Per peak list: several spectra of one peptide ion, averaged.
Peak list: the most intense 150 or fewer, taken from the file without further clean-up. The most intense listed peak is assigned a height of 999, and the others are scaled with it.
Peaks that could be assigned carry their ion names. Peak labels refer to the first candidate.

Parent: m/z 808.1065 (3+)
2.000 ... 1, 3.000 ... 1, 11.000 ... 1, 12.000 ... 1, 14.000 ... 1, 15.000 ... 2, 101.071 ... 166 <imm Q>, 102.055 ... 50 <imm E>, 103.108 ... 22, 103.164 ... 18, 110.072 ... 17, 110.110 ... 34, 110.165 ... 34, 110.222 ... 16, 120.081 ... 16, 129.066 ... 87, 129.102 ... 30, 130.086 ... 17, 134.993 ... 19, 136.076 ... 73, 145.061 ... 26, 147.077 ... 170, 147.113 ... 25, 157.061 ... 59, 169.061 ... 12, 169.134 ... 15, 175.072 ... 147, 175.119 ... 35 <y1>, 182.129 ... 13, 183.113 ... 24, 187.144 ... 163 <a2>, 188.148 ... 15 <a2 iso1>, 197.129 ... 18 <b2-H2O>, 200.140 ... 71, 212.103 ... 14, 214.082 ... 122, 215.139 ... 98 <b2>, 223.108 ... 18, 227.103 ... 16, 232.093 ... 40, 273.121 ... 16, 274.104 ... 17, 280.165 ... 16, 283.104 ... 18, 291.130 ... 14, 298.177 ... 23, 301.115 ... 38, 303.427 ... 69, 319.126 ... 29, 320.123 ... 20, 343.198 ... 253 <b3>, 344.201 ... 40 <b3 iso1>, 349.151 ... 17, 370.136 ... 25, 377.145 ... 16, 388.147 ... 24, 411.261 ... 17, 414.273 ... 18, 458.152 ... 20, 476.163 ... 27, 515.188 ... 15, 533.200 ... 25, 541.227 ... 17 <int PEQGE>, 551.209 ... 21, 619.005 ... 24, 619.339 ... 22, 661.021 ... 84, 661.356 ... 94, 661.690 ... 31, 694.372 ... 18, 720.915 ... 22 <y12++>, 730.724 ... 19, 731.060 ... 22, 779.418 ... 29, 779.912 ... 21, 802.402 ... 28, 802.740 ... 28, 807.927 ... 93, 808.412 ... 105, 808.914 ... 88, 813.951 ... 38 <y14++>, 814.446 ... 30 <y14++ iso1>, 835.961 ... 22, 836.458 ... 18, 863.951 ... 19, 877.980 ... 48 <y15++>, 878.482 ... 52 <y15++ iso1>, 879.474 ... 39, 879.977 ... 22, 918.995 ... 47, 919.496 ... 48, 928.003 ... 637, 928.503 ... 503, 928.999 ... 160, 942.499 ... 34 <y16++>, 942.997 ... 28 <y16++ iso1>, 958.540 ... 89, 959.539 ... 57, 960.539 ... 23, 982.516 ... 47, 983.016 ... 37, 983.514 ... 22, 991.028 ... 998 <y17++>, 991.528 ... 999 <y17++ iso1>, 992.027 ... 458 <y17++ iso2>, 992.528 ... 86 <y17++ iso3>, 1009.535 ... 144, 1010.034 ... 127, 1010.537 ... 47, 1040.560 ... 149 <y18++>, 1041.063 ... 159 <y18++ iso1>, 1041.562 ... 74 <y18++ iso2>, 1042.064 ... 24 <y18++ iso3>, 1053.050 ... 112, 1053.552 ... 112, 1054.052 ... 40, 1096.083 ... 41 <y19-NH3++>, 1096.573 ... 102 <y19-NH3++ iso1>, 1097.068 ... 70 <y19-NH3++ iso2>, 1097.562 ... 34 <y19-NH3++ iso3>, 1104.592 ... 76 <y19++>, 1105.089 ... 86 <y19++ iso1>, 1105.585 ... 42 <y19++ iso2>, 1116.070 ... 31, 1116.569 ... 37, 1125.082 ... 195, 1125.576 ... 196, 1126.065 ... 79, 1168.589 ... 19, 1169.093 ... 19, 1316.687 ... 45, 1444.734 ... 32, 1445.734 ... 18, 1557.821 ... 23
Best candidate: TLQVPEQGEALVTQINQRLER (90%)
PTMs: none | Monoisotopic mass: 2421.2976 Da | Explained intensity: 45%

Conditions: The sample was prepared from Escherichia coli. Fragmentation used: HCD.